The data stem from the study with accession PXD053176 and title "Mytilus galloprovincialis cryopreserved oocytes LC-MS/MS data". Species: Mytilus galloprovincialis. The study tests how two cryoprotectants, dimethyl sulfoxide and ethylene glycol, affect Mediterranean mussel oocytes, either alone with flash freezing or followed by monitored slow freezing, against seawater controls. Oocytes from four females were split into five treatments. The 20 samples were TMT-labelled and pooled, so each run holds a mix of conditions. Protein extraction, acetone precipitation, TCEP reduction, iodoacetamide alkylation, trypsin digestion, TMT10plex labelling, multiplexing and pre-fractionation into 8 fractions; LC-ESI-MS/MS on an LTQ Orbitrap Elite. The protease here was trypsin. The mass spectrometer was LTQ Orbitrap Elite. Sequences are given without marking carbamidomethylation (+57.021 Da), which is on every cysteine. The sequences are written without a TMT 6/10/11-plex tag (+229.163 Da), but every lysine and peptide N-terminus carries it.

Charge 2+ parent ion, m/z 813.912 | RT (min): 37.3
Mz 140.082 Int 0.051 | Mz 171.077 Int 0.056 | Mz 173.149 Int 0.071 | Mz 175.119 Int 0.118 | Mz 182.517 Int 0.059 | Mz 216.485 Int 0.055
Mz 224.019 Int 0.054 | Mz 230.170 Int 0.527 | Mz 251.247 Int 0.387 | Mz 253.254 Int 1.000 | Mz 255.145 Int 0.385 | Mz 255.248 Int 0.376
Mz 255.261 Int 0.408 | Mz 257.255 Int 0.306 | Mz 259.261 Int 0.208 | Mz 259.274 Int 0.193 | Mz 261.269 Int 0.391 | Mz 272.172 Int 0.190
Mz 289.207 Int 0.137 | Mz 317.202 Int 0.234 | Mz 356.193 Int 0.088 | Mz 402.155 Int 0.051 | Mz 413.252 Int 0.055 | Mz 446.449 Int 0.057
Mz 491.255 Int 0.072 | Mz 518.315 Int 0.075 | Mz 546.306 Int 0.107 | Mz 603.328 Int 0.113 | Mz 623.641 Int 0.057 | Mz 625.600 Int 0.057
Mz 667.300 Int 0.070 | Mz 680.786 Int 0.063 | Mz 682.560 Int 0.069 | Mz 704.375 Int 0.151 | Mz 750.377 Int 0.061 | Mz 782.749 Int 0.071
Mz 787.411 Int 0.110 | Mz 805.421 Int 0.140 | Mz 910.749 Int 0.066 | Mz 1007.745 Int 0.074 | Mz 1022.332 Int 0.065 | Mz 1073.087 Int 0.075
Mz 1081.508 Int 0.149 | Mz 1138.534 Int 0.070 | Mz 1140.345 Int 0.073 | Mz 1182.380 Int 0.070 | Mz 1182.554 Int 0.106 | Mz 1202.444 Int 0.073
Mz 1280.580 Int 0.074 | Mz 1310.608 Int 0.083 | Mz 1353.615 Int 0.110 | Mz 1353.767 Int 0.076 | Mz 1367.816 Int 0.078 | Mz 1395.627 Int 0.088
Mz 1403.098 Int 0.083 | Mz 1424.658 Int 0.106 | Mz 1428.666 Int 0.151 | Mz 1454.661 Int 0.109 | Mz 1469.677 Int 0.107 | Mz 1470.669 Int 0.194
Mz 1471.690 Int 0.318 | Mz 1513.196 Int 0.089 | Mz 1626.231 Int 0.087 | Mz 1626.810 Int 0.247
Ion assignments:
y1 175.119
intact tag 230.170
y2-NH3 255.145
y2 272.172
a1 289.207
b1 317.202
y3-NH3 356.193
a3 518.315
b3 546.306
b4 603.328
b5 704.375
b6-H2O 787.411
b6 805.421
y11 1081.508
y12 1182.554
y13 1310.608
precursor 1626.810
ID: SQTGTTTSSSSTPR (confidence 99%)
Mods: only the fixed ones | Calculated mass: 1625.8059 Da | Matched intensity: 31% | Backbone bonds with an ion: 8 of 13 | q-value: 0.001 | Protein match: Zinc finger RNA-binding protein (MGAL_10B066543, A0A8B6FFE1) | Taxon: Mytilus galloprovincialis | Observed mass: 1625.809 Da